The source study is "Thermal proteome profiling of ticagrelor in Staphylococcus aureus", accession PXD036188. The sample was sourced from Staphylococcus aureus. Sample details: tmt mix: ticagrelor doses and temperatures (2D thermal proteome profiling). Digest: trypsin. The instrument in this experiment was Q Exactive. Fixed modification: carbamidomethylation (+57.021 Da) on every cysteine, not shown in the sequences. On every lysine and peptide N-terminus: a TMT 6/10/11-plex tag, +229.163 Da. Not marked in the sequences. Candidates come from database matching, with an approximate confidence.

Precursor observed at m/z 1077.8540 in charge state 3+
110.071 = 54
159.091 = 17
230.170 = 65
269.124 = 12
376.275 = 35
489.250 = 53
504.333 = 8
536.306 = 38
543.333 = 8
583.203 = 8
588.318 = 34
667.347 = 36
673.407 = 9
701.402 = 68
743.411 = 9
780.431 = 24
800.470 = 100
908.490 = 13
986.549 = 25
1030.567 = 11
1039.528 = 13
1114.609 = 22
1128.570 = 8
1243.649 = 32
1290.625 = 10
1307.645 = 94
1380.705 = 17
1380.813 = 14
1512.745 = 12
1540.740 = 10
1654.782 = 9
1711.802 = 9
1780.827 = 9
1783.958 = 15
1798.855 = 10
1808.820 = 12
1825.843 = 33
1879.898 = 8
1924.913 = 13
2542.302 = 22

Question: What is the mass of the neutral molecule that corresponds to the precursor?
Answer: Using (m/z − 1.00728) × 3, the mass is 3230.540 Da.

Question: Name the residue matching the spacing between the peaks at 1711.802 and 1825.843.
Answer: Observed 114.041, residue mass 114.043, matched to asparagine (N).

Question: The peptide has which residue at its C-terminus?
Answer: Lysine (K)

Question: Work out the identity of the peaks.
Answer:
- y1 +K, 376.275
- y2 +C, 536.306
- y3 +M, 667.347
- y4 +L, 780.431
- y5 +Q, 908.490
- y6 +M, 1039.528
- y9 +PGN, 1307.645
- b3 +GSD, 489.250
- b4 +V, 588.318
- b5 +L, 701.402
- b6 +V, 800.470
- b7 +W, 986.549
- b8 +Q, 1114.609
- b9 +E, 1243.649
- b10 +H, 1380.705
- b11 +C, 1540.740
- b12 +N, 1654.782
- b13 +G, 1711.802
- b14 +N, 1825.843
- b15 +V, 1924.913
- y9-NH3, 1290.625
- b14-NH3, 1808.820
- a5, 673.407
- a11, 1512.745
- internal PGN, 269.124
- immonium H, 110.071
- immonium W, 159.091
- cleaved tag, 230.170

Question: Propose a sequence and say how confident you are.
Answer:
1. GSDVLVWQEHCNGNVPGNMQLMCK, probability 99%